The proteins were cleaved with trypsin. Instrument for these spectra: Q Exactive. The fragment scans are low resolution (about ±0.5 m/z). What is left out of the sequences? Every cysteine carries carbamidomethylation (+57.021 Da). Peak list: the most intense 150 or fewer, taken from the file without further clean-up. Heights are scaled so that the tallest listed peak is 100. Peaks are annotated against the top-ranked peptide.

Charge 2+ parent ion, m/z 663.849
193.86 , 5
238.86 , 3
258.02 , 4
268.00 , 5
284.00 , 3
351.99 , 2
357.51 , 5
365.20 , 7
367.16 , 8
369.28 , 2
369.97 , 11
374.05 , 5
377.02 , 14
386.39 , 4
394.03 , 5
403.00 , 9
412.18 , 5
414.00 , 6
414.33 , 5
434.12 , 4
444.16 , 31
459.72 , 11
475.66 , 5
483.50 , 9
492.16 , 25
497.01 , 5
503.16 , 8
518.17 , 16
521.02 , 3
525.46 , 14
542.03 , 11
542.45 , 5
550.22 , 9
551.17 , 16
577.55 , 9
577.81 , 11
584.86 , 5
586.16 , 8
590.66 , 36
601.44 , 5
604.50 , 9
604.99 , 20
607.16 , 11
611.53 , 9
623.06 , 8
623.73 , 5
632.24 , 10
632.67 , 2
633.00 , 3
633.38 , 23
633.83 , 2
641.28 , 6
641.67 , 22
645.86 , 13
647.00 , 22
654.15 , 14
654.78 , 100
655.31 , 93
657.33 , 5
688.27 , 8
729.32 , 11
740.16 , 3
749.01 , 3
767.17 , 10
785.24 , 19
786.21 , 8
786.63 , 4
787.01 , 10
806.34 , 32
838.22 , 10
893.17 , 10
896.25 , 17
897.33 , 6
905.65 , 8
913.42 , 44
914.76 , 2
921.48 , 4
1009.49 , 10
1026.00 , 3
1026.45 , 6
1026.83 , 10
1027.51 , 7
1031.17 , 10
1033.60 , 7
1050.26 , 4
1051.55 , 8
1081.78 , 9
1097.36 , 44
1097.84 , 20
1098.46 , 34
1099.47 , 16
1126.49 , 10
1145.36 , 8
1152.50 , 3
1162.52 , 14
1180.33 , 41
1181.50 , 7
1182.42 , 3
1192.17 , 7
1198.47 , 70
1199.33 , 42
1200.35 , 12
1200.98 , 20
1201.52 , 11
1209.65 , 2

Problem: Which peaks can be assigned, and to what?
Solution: y3 = 377.02, y4 = 434.12, y5 = 521.02, y7 = 785.24, y8 = 913.42, y9 = 1026.45, y10 = 1097.36, y11 = 1198.47, b4 = 414.33, b5 = 542.03, b7 = 806.34, b8 = 893.17, b10 = 1051.55, b11 = 1180.33, y2-H2O = 258.02, y5-H2O = 503.16, y7-H2O = 767.17, y8-NH3 = 896.25, b3-NH3 = 284.00, b6-NH3 = 688.27, b11-H2O = 1162.52, a11 = 1152.50, b11 2+ or y11-H2O 2+ = 590.66, prec-H2O 2+ = 654.78, y7 M+1 = 786.21, y8-NH3 M+1 = 897.33, y11 M+1 = 1199.33

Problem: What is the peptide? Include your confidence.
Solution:
#1 KTAIQYTSGTEK, probability 99%

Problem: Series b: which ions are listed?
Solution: b4, b5, b7, b8, b10 and b11.

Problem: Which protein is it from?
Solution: PRIT domain-containing protein (A0AAU7BBB6), residues 333 to 344.

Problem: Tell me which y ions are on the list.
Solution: y3, y4, y5, y7, y8, y9, y10 and y11.

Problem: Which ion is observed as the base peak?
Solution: The peak at m/z 654.78 belongs to prec-H2O 2+, i.e. the whole peptide after loss of water.